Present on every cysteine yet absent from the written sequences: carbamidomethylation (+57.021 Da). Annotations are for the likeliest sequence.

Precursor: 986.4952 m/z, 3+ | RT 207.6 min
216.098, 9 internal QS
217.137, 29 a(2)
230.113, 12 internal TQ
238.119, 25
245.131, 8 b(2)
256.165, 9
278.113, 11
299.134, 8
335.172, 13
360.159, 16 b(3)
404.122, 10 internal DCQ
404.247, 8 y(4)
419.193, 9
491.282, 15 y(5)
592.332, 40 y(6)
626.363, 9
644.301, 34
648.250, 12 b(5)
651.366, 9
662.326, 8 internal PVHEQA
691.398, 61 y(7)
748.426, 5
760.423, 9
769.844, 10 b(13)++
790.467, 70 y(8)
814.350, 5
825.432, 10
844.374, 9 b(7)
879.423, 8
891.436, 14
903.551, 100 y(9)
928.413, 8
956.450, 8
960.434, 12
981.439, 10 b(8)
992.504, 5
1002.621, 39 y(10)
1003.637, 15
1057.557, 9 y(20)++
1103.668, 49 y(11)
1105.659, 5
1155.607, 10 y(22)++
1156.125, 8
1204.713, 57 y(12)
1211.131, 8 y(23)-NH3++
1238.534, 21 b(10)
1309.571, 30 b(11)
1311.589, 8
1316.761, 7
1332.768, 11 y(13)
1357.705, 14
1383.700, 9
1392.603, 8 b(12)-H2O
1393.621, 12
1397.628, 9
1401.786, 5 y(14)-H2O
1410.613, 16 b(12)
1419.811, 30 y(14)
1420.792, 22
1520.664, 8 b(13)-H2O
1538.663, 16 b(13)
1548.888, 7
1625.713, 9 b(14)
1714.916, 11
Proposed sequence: MLDCQPVHEQATQSQTTVLVVTSGTVK (confidence 99%)
Mods: only the fixed ones
Bonds covered: 19 of 26
Taxon: Homo sapiens
Observed mass: 2956.464 Da

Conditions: The sample comes from Homo sapiens. Sample conditions: material: peripheral blood mononuclear cell nuclear extract; treatment: none (nuclear proteome); extract: nuclear extract, FASP digest; method: label-free, SAX fractionation; fraction: SAX pH 11. Fragmentation = HCD.